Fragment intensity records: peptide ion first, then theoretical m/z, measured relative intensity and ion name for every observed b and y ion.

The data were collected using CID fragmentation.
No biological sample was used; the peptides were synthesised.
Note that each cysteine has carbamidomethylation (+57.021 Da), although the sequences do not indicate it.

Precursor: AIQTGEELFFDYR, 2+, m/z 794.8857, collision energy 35
313.187|8 "b3"
338.182|38 "y2"
414.235|8 "b4"
453.209|41 "y3"
471.256|5 "b5"
600.278|100 "y4"
702.825|96 "y11^2"
729.341|20 "b7"
747.346|92 "y5"
759.367|2 "y12^2"
842.425|45 "b8"
860.430|41 "y6"
989.473|96 "y7"
1118.515|32 "y8"
1136.562|33 "b10"
1175.537|43 "y9"
1251.589|21 "b11"
1276.584|52 "y10"
1404.643|4 "y11"
1414.652|8 "b12"

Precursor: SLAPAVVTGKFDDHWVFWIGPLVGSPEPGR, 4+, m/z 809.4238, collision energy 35
272.160|3 "b3"
278.148|2 "y5^2"
321.664|3 "y6^2"
329.193|8 "y3"
399.709|1 "y8^2"
440.250|1 "b5"
458.236|1 "y4"
480.249|2 "b14^3"
504.777|9 "y10^2"
533.288|7 "y11^2"
536.313|1 "b11^2"
539.319|3 "b6"
555.289|43 "y5"
575.298|2 "b16^3"
593.827|1 "b12^2"
624.321|3 "b17^3"
638.387|2 "b7"
642.321|24 "y6"
645.341|3 "y17^3"
651.340|2 "b13^2"
683.683|4 "y18^3"
686.348|8 "b18^3"
699.342|100 "y7"
719.870|4 "b14^2"
722.025|5 "y19^3"
724.042|7 "b19^3"
739.435|6 "b8"
743.049|15 "b20^3"
756.404|7 "y14^2"
771.048|5 "y20^3"
775.400|18 "b21^3"
796.456|8 "b9"
798.410|17 "y8"
813.746|10 "y21^3"
832.753|3 "y22^3"
846.118|73 "b23^3"
862.444|10 "b16^2"
865.125|42 "b24^3"
866.436|12 "y23^3"
894.136|32 "b25^3"
898.978|4 "y16^2"
899.459|3 "y24^3"
911.495|4 "y9"
924.551|4 "b10"
932.482|3 "y25^3"
935.978|16 "b17^2"
956.161|2 "y26^3"
967.507|2 "y17^2"
969.501|2 "b27^3"
988.512|7 "y27^3"
1001.852|7 "b28^3"
1008.547|7 "y10"
1012.191|6 "y28^3"
1020.859|4 "b29^3"
1025.021|3 "y18^2"
1029.018|25 "b18^2"
1049.885|2 "y29^3"
1065.569|3 "y11"
1071.620|3 "b11"
1082.534|3 "y19^2"
1085.560|66 "b19^2"
1114.070|68 "b20^2"
1162.597|3 "b21^2"
1219.139|42 "b22^2"
1220.116|31 "y21^2"
1268.673|5 "b23^2"
1297.184|3 "b24^2"
1340.700|6 "b25^2"

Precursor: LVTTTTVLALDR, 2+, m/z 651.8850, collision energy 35
213.160|13 "b2"
290.146|17 "y2"
314.207|7 "b3"
403.230|36 "y3"
415.255|6 "b4"
444.761|4 "y8^2"
474.267|76 "y4"
516.303|12 "b5"
545.809|11 "y10^2"
587.351|80 "y5"
595.343|44 "y11^2"
617.350|11 "b6"
686.420|35 "y6"
716.419|19 "b7"
787.467|58 "y7"
829.503|22 "b8"
888.515|30 "y8"
900.540|18 "b9"
989.563|20 "y9"
1013.624|12 "b10"
1090.610|100 "y10"
1128.651|4 "b11"
1189.679|2 "y11"

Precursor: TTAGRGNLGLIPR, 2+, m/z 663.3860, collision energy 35
272.172|52 "y2"
385.256|19 "y3"
487.262|19 "b5"
498.340|10 "y4"
526.820|6 "y10^2"
544.284|3 "b6"
555.361|39 "y5"
562.338|19 "y11^2"
576.330|3 "b12^2"
612.862|6 "y12^2"
668.445|10 "y6"
771.411|6 "b8"
782.488|13 "y7"
828.432|10 "b9"
839.510|77 "y8"
941.516|45 "b10"
1054.600|100 "b11"
1151.653|13 "b12"

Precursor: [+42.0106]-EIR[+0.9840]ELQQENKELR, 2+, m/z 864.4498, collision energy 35
285.145|3 "b2"
288.203|36 "y2"
417.246|12 "y3"
442.230|16 "b3"
458.746|9 "y7^2"
470.740|8 "b7^2"
522.775|11 "y8^2"
545.341|14 "y4"
571.272|10 "b4"
579.317|15 "y9^2"
592.283|4 "b9^2"
643.839|100 "y10^2"
656.331|2 "b10^2"
659.383|58 "y5"
684.356|15 "b5"
720.852|3 "b11^2"
722.381|29 "y11^2"
777.394|55 "b12^2"
778.923|68 "y12^2"
788.426|45 "y6"
812.415|29 "b6"
916.485|46 "y7"
940.473|15 "b7"
1044.543|59 "y8"
1069.516|2 "b8"
1157.627|65 "y9"
1183.559|5 "b9"
1286.670|58 "y10"
1440.697|32 "b11"
1443.755|4 "y11"
1553.781|25 "b12"
1556.839|3 "y12"

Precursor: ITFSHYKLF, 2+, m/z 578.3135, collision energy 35
166.086|2 "y1"
215.139|11 "b2"
279.170|17 "y2"
354.197|8 "y5^2"
375.184|1 "b6^2"
397.713|3 "y6^2"
407.265|7 "y3"
439.232|14 "b7^2"
449.239|3 "b4"
471.248|53 "y7^2"
495.774|100 "b8^2"
521.771|40 "y8^2"
570.329|13 "y4"
586.298|4 "b5"
707.388|12 "y5"
749.362|13 "b6"
794.420|17 "y6"
877.457|36 "b7"
941.488|27 "y7"
990.541|11 "b8"
1042.536|5 "y8"

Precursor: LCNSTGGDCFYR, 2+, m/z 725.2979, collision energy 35
274.122|28 "b2"
338.182|11 "y2"
388.165|9 "b3"
475.197|11 "b4"
485.251|13 "y3"
531.719|3 "y9^2"
576.245|7 "b5"
588.741|4 "y10^2"
633.266|6 "b6"
645.281|30 "y4"
668.756|26 "y11^2"
690.288|6 "b7"
760.308|15 "y5"
805.315|11 "b8"
817.330|42 "y6"
874.351|100 "y7"
965.345|4 "b9"
975.399|54 "y8"
1062.431|36 "y9"
1112.414|5 "b10"
1176.474|94 "y10"
1275.477|7 "b11"
1336.505|1 "y11"

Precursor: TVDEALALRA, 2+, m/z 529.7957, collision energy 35
201.123|8 "b2"
246.156|10 "y2"
316.150|4 "b3"
359.240|9 "y3"
429.738|2 "y8^2"
430.277|17 "y4"
445.193|3 "b4"
479.272|3 "y9^2"
485.272|91 "b9^2"
516.230|100 "b5"
543.361|12 "y5"
614.398|7 "y6"
629.314|6 "b6"
700.351|6 "b7"
743.441|4 "y7"
813.435|7 "b8"
858.468|33 "y8"

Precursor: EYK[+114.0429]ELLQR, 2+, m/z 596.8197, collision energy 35
175.119|19 "y1"
265.176|5 "y4^2"
293.113|3 "b2"
303.178|63 "y2"
329.698|5 "y5^2"
389.193|4 "b5^2"
416.262|76 "y3"
450.767|100 "y6^2"
509.764|5 "b7^2"
529.346|52 "y4"
532.298|38 "y7^2"
535.251|41 "b3"
658.388|93 "y5"
664.294|6 "b4"
777.378|9 "b5"
890.462|13 "b6"
900.526|14 "y6"
1018.520|17 "b7"
1063.589|2 "y7"

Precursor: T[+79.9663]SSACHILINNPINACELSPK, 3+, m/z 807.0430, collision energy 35
244.166|12 "y2"
331.198|44 "y3"
356.085|1 "b3"
362.610|1 "b6^2"
367.181|3 "y6^2"
419.152|1 "b7^2"
427.122|3 "b4"
444.282|7 "y4"
459.721|4 "y8^2"
475.694|2 "b8^2"
516.263|2 "y9^2"
532.236|5 "b9^2"
564.790|65 "y10^2"
573.324|11 "y5"
587.153|7 "b5"
589.257|9 "b10^2"
621.811|12 "y11^2"
646.279|14 "b11^2"
678.832|10 "y12^2"
694.805|18 "b12^2"
724.212|4 "b6"
733.355|35 "y6"
735.375|13 "y13^2"
751.347|28 "b13^2"
791.917|12 "y14^2"
837.296|5 "b7"
843.887|16 "b15^2"
848.459|1 "y15^2"
916.988|3 "y16^2"
918.435|100 "y8"
923.902|4 "b16^2"
950.380|14 "b8"
988.424|20 "b17^2"
997.003|27 "y17^2"
1031.519|29 "y9"
1032.522|9 "y18^2"
1044.966|59 "b18^2"
1063.464|16 "b9"
1076.038|2 "y19^2"
1088.482|22 "b19^2"
1119.554|2 "y20^2"
1128.572|38 "y10"
1137.008|1 "b20^2"
1177.507|8 "b10"
1242.615|7 "y11"
1291.550|11 "b11"
1356.658|2 "y12"